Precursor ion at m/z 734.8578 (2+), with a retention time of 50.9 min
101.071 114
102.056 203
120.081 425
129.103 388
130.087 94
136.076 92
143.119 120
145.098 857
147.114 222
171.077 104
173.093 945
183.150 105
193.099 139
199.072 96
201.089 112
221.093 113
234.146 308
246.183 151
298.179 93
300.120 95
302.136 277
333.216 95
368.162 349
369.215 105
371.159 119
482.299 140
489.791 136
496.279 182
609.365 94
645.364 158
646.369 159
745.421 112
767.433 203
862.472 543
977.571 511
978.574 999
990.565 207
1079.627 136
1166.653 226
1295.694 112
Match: GLEGWGETAAQLSK + a sodium ion in place of a proton (+21.982 Da) (site open)
Reliability: tentative
Precursor neutral mass: 1467.701 Da
Fragment ions:
101.071 114 imm. Q
102.056 203 imm. E
120.081 425 unassigned
129.103 388 y1-H2O+
130.087 94 y1-NH3+
136.076 92 unassigned
143.119 120 a2+
145.098 857 unassigned
147.114 222 y1+
171.077 104 unassigned
173.093 945 unassigned
183.150 105 unassigned
193.099 139 unassigned
199.072 96 unassigned
201.089 112 unassigned
221.093 113 unassigned
234.146 308 y2+
246.183 151 unassigned
298.179 93 unassigned
300.120 95 unassigned
302.136 277 unassigned
333.216 95 unassigned
368.162 349 unassigned
369.215 105 unassigned
371.159 119 unassigned
482.299 140 unassigned
489.791 136 unassigned
496.279 182 unassigned
609.365 94 unassigned
645.364 158 unassigned
646.369 159 unassigned
745.421 112 unassigned
767.433 203 unassigned
862.472 543 unassigned
977.571 511 unassigned
978.574 999 unassigned
990.565 207 unassigned
1079.627 136 unassigned
1166.653 226 unassigned
1295.694 112 unassigned

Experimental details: Sample species: Saccharomyces cerevisiae. Sample details: material: mitochondria; genotype: fmp40 deletion; method: Orbitrap Exploris 480, DDA positive mode. For digestion, trypsin was used. The peptide ions were fragmented by HCD.